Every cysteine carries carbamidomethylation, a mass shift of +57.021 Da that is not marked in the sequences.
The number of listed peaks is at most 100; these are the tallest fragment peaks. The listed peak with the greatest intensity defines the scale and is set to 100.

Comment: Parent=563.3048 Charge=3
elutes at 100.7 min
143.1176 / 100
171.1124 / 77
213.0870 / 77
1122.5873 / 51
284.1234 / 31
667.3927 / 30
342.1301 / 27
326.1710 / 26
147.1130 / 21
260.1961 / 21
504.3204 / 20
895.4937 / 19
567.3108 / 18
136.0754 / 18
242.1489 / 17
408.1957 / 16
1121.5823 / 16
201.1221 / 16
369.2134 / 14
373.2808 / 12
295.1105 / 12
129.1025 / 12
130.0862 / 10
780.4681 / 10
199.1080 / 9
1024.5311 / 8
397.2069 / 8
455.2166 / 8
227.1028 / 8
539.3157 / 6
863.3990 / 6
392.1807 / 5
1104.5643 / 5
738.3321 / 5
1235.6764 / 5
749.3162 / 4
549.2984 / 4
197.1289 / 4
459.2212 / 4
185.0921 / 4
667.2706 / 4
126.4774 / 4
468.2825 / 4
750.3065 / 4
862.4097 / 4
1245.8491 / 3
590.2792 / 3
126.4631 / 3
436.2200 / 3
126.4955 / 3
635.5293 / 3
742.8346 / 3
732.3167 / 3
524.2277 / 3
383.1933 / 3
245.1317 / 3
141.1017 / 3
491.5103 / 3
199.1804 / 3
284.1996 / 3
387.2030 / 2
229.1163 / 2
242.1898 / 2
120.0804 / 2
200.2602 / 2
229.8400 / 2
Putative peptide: GLAPDLPEDLYMLIK - secure
Mass error: +1.4 ppm
Bonds covered: 10 of 14
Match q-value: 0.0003
Order taken from the database: G1-L2, P4-L6, L10-Y11
Peak annotations: 129.1025 (y1-H2O), 130.0862 (y1-NH3), 136.0754 (Y immonium), 143.1176 (a2), 147.1130 (y1), 171.1124 (b2), 185.0921 (internal PD-CO), 199.1080 (internal PE-CO), 201.1221 (internal DL-CO), 213.0870 (internal PD), 227.1028 (internal PE), 229.1163 (internal DL), 242.1489 (b3), 245.1317 (internal ML), 260.1961 (y2), 284.1234 (internal APD), 295.1105 (internal YM), 326.1710 (internal PDL), 342.1301 (internal PED), 373.2808 (y3), 392.1807 (internal DLY), 397.2069 (internal LAPD), 408.1957 (internal LYM), 436.2200 (b5-H2O), 504.3204 (y4), 539.3157 (a6), 549.2984 (b6-H2O), 567.3108 (b6), 749.3162 (internal PEDLYM), 780.4681 (y6), 895.4937 (y7), 1024.5311 (y8), 1104.5643 (y9-NH3), 1121.5823 (y9)

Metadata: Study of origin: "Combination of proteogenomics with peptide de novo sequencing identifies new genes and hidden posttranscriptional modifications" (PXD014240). Sample source (organism): Sordaria macrospora. Recorded for this sample: strain: R19027 (wild type); genotype: wild type; genome: PRJNA391581; material: mycelium; time: 7 days; medium: BMM liquid medium; method: trypsin digestion, pH 8. Protein cleavage by trypsin.